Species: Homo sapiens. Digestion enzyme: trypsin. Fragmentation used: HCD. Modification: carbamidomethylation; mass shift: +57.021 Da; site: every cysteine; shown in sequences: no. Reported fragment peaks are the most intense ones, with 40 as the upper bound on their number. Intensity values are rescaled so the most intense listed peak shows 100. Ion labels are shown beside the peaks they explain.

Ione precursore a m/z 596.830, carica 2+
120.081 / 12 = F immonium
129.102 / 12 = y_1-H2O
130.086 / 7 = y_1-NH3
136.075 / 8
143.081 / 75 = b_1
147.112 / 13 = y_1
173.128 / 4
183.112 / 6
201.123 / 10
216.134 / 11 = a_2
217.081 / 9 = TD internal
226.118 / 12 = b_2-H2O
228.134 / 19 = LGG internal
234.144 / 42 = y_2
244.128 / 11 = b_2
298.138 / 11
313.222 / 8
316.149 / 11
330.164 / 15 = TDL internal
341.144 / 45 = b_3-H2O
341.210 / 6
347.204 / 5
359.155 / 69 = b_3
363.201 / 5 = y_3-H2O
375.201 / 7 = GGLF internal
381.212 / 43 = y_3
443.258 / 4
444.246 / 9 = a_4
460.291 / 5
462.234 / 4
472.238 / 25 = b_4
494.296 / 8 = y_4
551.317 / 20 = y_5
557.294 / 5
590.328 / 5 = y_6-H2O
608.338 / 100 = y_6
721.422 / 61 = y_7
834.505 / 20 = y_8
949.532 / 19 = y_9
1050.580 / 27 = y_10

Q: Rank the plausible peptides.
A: (carb)-VTDLLGGLFSK (confidence 99%)